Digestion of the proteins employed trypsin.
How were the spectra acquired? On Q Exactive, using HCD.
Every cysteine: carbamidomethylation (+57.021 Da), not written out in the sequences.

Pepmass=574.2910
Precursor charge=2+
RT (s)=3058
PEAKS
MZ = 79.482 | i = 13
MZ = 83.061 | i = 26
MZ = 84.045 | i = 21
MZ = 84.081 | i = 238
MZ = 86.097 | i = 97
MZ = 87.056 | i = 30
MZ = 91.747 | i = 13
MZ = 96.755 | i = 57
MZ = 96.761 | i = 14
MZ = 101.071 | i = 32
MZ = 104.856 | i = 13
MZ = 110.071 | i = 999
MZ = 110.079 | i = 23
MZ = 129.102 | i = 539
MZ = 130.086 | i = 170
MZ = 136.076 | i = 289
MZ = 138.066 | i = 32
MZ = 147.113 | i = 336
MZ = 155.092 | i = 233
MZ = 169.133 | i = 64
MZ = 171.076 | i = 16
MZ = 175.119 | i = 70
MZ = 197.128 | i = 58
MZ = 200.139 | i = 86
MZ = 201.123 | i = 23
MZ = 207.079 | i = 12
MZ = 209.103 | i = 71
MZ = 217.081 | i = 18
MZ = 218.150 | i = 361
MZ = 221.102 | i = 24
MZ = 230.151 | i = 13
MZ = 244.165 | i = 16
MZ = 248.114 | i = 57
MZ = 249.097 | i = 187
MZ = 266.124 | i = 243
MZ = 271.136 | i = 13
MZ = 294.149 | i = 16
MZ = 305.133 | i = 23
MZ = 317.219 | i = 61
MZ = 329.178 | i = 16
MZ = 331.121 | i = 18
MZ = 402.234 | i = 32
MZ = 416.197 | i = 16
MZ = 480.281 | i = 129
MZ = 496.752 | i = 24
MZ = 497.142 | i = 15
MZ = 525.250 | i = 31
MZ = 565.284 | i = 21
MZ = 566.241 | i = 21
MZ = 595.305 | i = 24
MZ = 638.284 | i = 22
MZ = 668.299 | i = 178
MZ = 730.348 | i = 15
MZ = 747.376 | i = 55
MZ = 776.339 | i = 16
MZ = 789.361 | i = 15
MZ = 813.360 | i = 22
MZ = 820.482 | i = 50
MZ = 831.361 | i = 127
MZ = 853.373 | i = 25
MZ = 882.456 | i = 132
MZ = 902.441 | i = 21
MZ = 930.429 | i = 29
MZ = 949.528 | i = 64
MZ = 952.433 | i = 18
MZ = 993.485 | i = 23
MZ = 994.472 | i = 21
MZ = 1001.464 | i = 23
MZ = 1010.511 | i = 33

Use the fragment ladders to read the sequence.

The precursor appears at m/z 574.2910 with charge 2+; its neutral mass is 1146.567 Da.

y ladder from the C-terminus, baseline water + proton = 19.018:
y1 147.113: +128.095 = K
y2 218.150: +71.037 = A
y3 317.219: +99.069 = V
y4 480.281: +163.062 = Y
y5 595.305: +115.024 = D
y(n) 882.456: +287.151 = perhaps M + R (order unknown)
y(n) 1010.511: +128.055 = Q
Intact peptide (MH+) less the final y ion: 137.06 = H

From a start of one proton (1.007), the b ions read from the N-terminal end:
b2 266.124: +265.117 = perhaps H + Q (order unknown)
b(n) 668.299: +402.175 = an unresolved gap
b(n) 831.361: +163.062 = Y
b(n) 930.429: +99.068 = V
b(n) 1001.464: +71.035 = A
What remains between the final b ion and the whole peptide (MH+, less water)? 128.10 = K

So far the sequence reads HQ[gap 287.151]DYVAK, with masses in place of the unread parts.

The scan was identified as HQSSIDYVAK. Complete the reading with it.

Gap 287.151 -> SSI (287.148)
Its calculated mass is 1146.567 Da, and the precursor gives 1146.567.

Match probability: 99%
Interpreted peaks:
- immonium Q-NH3, 84.045
- immonium K-NH3, 84.081
- immonium L/I, 86.097
- immonium Q, 101.071
- immonium H, 110.071
- y1-H2O, 129.102
- y1-NH3, 130.086
- immonium Y, 136.076
- y1, 147.113
- y2-H2O, 200.139
- y2-NH3, 201.123
- y2, 218.150
- b2-H2O, 248.114
- b2-NH3, 249.097
- b2, 266.124
- y3, 317.219
- y4, 480.281
- y9-H2O++, 496.752
- prec-H2O++, 565.284
- y5, 595.305
- b6, 668.299
- b7, 831.361
- y8, 882.456
- a8, 902.441
- b8, 930.429
- y9-NH3, 993.485
- b9, 1001.464
- y9, 1010.511